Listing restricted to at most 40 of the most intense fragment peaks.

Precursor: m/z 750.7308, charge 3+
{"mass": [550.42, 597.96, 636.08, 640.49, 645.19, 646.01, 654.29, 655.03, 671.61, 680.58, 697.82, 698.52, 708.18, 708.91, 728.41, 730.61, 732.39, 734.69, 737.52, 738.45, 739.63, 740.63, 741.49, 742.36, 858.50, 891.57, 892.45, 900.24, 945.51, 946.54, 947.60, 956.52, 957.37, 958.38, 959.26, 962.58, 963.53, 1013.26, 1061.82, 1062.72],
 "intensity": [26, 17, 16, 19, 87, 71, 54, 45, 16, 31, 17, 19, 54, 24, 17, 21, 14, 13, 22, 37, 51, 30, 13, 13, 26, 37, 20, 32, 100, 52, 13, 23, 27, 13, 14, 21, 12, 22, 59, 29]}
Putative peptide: KPILGLDVWEHAYYLNYR - almost certain, 99%
PTMs: none
Formula: C108H156N26O27
Calculated monoisotopic mass: 2249.1633 Da
Mass error: +3.2 ppm
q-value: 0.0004
Observed mass: 2249.171 Da
Residues whose order the peaks leave open: L4-D7, W9-E10, Y14-N16, Y17-R18
Annotated peaks: 550.42 y(8)++; 636.08 b(11)-H2O++; 645.19 b(11)++; 671.61 b(12)-H2O++; 680.58 b(12)++; 708.18 y(10)++; 728.41 y(5); 737.52 b(7); 891.57 y(6); 892.45 y(6) 13C; 900.24 y(14)++ or b(15)++; 956.52 y(15)++; 957.37 b(16)++; 962.58 y(7); 963.53 y(7) 13C; 1013.26 y(16)++; 1061.82 y(17)++

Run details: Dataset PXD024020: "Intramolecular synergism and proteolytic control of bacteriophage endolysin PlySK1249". Species in the dataset: Streptococcus agalactiae FSL S3-026 and Streptococcus dysgalactiae subsp. equisimilis SK1249. Proteolytic enzyme: trypsin. Fragment tolerance: 0.5 m/z.